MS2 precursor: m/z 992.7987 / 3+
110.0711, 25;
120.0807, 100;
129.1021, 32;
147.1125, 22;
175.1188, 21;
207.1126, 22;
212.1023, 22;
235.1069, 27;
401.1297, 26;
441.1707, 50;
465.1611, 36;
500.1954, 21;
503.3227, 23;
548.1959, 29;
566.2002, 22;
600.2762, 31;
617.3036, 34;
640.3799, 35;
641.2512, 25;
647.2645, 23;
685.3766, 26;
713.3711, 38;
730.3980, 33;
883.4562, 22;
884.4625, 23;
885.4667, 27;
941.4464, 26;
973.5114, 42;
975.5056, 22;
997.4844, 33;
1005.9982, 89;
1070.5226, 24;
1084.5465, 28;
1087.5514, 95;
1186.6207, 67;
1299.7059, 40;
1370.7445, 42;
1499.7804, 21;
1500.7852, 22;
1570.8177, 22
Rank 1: FSDDTVTAEPNNDAEALVNGFEHSGLVK
Posterior probability: 99%
Molecular formula: C128H194N34O48
Monoisotopic mass: 2975.3785 Da
Bonds covered: 14 of 27
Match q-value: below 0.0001
Source protein: Protein bicaudal D homolog 2 (Bicd2, Q921C5)
Position in protein: 285-312
Species: Mus musculus
Measured neutral mass: 2975.374 Da
Labelled peaks: 147.1125 is y1, 503.3227 is y5, 640.3799 is y6, 973.5114 is y9, 1087.5514 is y10, 1186.6207 is y11, 1299.7059 is y12, 1370.7445 is y13, 1499.7804 is y14, 1570.8177 is y15, 1005.9982 is y19++, 1070.5226 is y20++, 235.1069 is b2, 465.1611 is b4, 129.1021 is y1-H2O, 997.4844 is y19-NH3++, 548.1959 is b5-H2O, 647.2645 is b6-H2O, 207.1126 is a2, 212.1023 is internal-PN, 441.1707 is internal-PNND, 641.2512 is internal-PNNDAE, 110.0711 is imm H, 120.0807 is imm F, 1500.7852 is y14 iso1

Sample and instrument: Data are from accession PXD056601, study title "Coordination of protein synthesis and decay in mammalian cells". Sampled organism(s): Mus musculus. Cleavage enzyme: trypsin. Recorded with HCD fragmentation (instrument: Orbitrap Exploris 480).